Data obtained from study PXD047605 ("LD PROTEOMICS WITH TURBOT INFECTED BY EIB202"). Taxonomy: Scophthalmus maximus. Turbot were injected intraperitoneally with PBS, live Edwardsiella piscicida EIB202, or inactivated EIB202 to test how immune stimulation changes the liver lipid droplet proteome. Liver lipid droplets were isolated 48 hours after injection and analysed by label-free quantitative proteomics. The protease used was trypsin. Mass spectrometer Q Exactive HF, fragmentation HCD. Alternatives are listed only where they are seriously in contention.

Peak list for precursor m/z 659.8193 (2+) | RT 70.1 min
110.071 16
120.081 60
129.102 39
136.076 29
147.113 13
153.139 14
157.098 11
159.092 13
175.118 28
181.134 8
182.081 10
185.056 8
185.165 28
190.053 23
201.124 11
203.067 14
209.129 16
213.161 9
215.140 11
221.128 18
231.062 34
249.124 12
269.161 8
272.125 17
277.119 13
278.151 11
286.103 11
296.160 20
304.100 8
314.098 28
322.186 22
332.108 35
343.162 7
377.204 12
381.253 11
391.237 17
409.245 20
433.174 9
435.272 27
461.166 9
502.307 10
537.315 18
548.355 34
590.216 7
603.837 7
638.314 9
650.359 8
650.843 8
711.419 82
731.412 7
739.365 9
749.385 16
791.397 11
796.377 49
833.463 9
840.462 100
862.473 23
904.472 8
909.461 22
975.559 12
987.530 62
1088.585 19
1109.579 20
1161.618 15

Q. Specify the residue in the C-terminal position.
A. R (arginine).

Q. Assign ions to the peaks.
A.
175.118 y(1) +R
322.186 y(2) +F
435.272 y(3) +I
548.355 y(4) +I
711.419 y(5) +Y
840.462 y(6) +E
987.530 y(7) +F
1088.585 y(8) +T
231.062 b(2) +DD
332.108 b(3) +T
314.098 b(3)-H2O
461.166 b(4)-H2O
203.067 a(2)
221.128 internal-TF-CO
249.124 internal-TF
277.119 internal-FE
120.081 imm F
136.076 imm Y

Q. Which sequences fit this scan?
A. DDTFEYIIFR
Reliability: confident
Likely co-fragmented peptide: GVDALLC[+57.0215]VLTEK (2+, m/z 659.36): y(1) 147.113, b(2) 157.098, b(3) 272.125, b(4) 343.162, y(3) 377.204, y(6) 749.385, y(7) 862.473, y(8) 975.559, y(10) 1161.618